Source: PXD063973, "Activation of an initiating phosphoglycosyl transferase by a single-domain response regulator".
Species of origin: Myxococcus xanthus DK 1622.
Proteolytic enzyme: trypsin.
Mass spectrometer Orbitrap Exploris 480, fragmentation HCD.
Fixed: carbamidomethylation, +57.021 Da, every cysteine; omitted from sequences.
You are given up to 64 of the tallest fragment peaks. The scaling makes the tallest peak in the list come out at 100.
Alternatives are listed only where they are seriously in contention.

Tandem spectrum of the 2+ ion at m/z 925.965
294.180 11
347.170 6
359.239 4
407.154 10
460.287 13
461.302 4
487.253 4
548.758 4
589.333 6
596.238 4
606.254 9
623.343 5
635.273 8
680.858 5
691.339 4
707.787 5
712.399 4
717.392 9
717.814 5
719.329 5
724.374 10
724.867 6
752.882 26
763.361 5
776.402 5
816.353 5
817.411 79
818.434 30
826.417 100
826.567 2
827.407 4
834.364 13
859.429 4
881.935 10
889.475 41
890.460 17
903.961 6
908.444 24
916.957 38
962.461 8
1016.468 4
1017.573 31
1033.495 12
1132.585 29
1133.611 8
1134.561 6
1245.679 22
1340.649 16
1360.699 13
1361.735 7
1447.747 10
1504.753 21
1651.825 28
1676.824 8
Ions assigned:
359.239	y_3 +LAR
460.287	y_4 +T
589.333	y_5 +E
717.392	y_6 +Q
818.434	y_7 +T
889.475	y_8 +A
1017.573	y_9 +K
1132.585	y_10 +D
1245.679	y_11 +L
623.343	y_11++
1360.699	y_12 +D
680.858	y_12++
1447.747	y_13 +S
724.374	y_13++
1504.753	y_14 +G
752.882	y_14++
1651.825	y_15 +F
826.417	y_15++
890.460	y_16++ +Q
347.170	b_3 +AQF
606.254	b_6 +GSD
719.329	b_7 +L
834.364	b_8 +D
962.461	b_9 +K
1033.495	b_10 +A
1134.561	b_11 +T
1676.824	b_16
817.411	y_15-H2O++
881.935	y_16-NH3++
816.353	b_8-H2O
1016.468	b_10-NH3
691.339	a_7
916.957	parent-H2O++
407.154	internal FGSD
Candidate: AQFGSDLDKATQETLAR - 99%
PTMs: none
Molecular formula: C78H127N23O29
Calculated monoisotopic mass: 1849.9170 Da
Intensity explained: 82%
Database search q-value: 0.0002
Protein match: ATP synthase subunit alpha (atpA, Q1CWT2)
Protein positions: 396-412
Species: Myxococcus xanthus
Neutral mass: 1849.915 Da
Specificity: one end was not made by the enzyme
Stretches of unproven order: L15-A16